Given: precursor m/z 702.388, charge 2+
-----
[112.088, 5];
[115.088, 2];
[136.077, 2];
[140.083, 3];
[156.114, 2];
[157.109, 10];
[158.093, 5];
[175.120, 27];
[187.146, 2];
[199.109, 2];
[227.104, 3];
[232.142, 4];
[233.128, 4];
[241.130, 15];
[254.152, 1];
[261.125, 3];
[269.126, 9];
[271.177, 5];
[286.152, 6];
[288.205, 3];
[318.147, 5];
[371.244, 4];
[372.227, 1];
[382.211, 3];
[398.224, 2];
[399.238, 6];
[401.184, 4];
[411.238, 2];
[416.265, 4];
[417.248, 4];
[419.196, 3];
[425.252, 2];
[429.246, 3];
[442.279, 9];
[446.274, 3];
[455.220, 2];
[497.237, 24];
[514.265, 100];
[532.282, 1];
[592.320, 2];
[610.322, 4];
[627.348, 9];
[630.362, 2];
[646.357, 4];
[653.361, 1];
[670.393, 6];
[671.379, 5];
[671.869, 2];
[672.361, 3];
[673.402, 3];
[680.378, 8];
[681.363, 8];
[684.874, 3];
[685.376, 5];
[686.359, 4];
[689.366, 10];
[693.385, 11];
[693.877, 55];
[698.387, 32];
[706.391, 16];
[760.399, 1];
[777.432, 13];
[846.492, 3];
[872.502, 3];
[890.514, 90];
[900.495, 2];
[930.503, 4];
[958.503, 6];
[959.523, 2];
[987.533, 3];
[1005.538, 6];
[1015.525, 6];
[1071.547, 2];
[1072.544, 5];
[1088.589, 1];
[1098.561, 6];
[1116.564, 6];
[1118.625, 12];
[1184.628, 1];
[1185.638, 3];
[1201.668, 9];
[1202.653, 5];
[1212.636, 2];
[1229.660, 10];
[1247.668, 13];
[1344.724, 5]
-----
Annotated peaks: 175.120 is y1, 288.205 is y2, 446.274 is y4, 706.391 is y6, 777.432 is y7, 890.514 is y8, 1005.538 is y9, 1118.625 is y10, 1247.668 is y11, 286.152 is b2, 399.238 is b3, 514.265 is b4, 627.348 is b5, 698.387 is b6, 398.224 is b7(2+), 958.503 is b8, 1015.525 is b9, 1116.564 is b10, 1229.660 is b11, 157.109 is y1-H2O, 158.093 is y1-NH3, 271.177 is y2-NH3, 372.227 is y3-NH3, 429.246 is y4-NH3, 689.366 is y6-NH3, 760.399 is y7-NH3, 872.502 is y8-H2O, 987.533 is y9-H2O, 269.126 is b2-NH3, 382.211 is b3-NH3, 497.237 is b4-NH3, 610.322 is b5-NH3, 680.378 is b6-H2O, 681.363 is b6-NH3, 1098.561 is b10-H2O, 1212.636 is b11-NH3, 371.244 is a3, 670.393 is a6, 930.503 is a8, 1201.668 is a11, 693.385 is precursor-H2O(2+), 693.877 is precursor-NH3(2+), 233.128 is internal-PY-CO, 261.125 is internal-PY, 318.147 is internal-PYG, 419.196 is internal-PYGT, 532.282 is internal-PYGTL, 112.088 is imm. R-NH3, 136.077 is imm. Y
Top candidate: RELDLAPYGTLR
Confidence: very strong, 99%
Modified residues: none
Calculated mass: 1402.7569 Da
Share of listed intensity explained: 82%
Taxon: Homo sapiens
Measured neutral mass: 1402.761 Da

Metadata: The origin of the sample is Homo sapiens. Fragmentation: HCD.